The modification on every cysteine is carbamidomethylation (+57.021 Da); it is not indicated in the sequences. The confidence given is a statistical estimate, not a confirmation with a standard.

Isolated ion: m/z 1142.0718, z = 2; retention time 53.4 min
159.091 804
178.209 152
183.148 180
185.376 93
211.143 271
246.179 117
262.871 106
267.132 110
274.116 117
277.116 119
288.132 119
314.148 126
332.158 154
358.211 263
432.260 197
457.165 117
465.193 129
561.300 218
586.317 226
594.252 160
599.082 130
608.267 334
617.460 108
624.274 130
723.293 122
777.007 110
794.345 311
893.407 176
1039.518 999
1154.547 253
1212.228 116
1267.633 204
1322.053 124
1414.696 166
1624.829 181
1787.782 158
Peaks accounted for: y2+ (246.18) | y3+ (432.26) | y4+ (561.30) | y8+ (1039.52) | y9+ (1154.55) | y10+ (1267.63) | y11+ (1414.70) | y13+ (1624.83) | internal-PL-CO (183.15) | internal-PL (211.14) | internal-WS (274.12) | internal-FE (277.12) | internal-TW (288.13) | internal-PSF-H2O (314.15) | internal-PSF (332.16) | internal-PLF (358.21) | internal-PLFID (586.32) | internal-PSFFE (608.27) | internal-PSFFEW (794.35) | imm. W (159.09)
Top hit: LTWSGNPLFIDPSFFEWVK, probability 90%
Mods: none | Error: -5.3 ppm | Explained intensity: 72% | Bonds covered: 8 of 18 | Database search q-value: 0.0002 | Protein: Glycosyl transferase family 2 (Fjoh_1032, A5FL59) | Protein's organism: Flavobacterium johnsoniae | Precursor neutral mass: 2282.129 Da

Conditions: The sample is from Flavobacterium johnsoniae UW101. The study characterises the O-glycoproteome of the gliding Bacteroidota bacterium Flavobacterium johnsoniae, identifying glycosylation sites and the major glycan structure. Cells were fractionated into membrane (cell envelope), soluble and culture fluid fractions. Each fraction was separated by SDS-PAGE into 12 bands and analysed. Experimental condition: strain: UW101; material: soluble fraction; extract: SDS-PAGE gel bands, trypsin digest. Enzyme used for proteolysis: trypsin. The instrument in this experiment was Orbitrap Fusion Lumos.